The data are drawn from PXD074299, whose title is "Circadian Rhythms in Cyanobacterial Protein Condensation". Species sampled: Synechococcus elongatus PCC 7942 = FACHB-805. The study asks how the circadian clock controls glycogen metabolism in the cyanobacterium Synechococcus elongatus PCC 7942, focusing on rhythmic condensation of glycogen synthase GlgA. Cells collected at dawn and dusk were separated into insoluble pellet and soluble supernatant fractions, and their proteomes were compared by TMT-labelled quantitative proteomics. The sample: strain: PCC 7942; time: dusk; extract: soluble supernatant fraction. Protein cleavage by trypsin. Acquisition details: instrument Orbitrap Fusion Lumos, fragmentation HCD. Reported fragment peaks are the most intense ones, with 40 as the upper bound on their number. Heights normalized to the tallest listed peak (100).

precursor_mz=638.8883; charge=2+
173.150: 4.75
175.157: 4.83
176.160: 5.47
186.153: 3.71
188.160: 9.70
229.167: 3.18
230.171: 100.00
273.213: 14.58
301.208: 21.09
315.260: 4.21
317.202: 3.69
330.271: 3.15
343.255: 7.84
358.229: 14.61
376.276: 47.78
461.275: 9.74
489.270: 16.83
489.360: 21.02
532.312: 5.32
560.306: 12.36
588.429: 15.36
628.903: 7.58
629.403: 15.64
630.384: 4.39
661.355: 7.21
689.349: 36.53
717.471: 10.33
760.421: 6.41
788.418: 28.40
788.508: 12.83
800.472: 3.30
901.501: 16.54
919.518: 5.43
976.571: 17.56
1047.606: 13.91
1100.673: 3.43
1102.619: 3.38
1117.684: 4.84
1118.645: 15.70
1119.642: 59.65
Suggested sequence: (tmt)-AGMAEVIK(tmt) (firm, 99%)
Chemical formula: C51[13C]8H103N11[15N]2O15S; Monoisotopic mass: 1275.7626 Da; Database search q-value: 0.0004; Protein: 3-dehydroquinate synthase (aroB, Q5N3D4); Protein positions: 184-191; Organism: Synechococcus sp.; Stretches of unproven order: none
Peak labels: 230.171 [tag ion], 273.213 [a1], 301.208 [b1], 358.229 [b2], 376.276 [y1], 461.275 [a3], 489.270 [b3], 489.360 [y2], 532.312 [a4], 560.306 [b4], 588.429 [y3], 661.355 [a5], 689.349 [b5], 717.471 [y4], 760.421 [a6], 788.418 [b6], 788.508 [y5], 901.501 [b7], 976.571 [y7]